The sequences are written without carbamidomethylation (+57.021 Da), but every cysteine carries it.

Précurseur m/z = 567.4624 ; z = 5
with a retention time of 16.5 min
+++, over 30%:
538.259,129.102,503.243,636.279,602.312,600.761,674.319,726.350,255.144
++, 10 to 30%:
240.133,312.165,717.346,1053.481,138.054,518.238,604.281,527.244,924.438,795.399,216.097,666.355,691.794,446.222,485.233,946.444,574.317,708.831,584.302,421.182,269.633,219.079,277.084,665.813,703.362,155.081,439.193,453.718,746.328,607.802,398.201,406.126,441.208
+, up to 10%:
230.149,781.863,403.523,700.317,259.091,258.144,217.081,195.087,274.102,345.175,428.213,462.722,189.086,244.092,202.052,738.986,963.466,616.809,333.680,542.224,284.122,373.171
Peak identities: {"y2": 255.144, "y3": 312.165, "y4": 441.208, "y5": 538.259, "y5^2+": 269.633, "y6": 666.355, "y6^2+": 333.680, "y7": 795.399, "y7^2+": 398.201, "y8": 924.438, "y8^2+": 462.722, "y9": 1053.481, "y9^2+": 527.244, "y10^2+": 600.761, "y11^2+": 636.279, "b2": 230.149, "b4": 446.222, "b5": 503.243, "b6": 602.312, "b7": 703.362, "b9": 946.444, "b12^2+": 616.809, "b13^2+": 674.319, "b15^2+": 781.863, "y8-H2O^2+": 453.718, "y9-H2O^2+": 518.238, "y11-CH4SO^2+": 604.281, "y12-NH3^2+": 691.794, "b4-H2O": 428.213, "b5-H2O": 485.233, "b6-H2O": 584.302, "b12-H2O^2+": 607.802, "b13-NH3^2+": 665.813, "b14-H2O^2+": 708.831, "a6": 574.317, "TS internal": 189.086, "GH internal": 195.087, "TN internal": 216.097, "SE internal": 217.081, "AM(+15.99) internal": 219.079, "EK-H2O internal": 240.133, "NE internal": 244.092, "EK internal": 258.144, "EE internal": 259.091, "SEG internal": 274.102, "M(+15.99)E internal": 277.084, "PEG internal": 284.122, "SEGV internal": 373.171, "M(+15.99)EE internal": 406.126, "PEGH internal": 421.182}
Call: KTSEGVTNEKGTDSQAM(+15.99)EEEKPEGHV, probability 99%
Calculated monoisotopic mass: 2832.2720 Da
Matched intensity: 79%
Cleavages seen: 18 of 25
Source protein: Peptidyl-prolyl cis-trans isomerase FKBP5 (FKBP5, Q13451)
Location: 432-457
Protein's organism: Homo sapiens
Neutral mass: 2832.276 Da

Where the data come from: Sample: Homo sapiens. The sample: clinical group: histologically normal; time: fetal; material: testis; extract: basic reversed-phase peptide fractionation; method: basic reversed-phase fractionation, LTQ Orbitrap Elite; fraction: 14. Spectra were acquired by HCD fragmentation.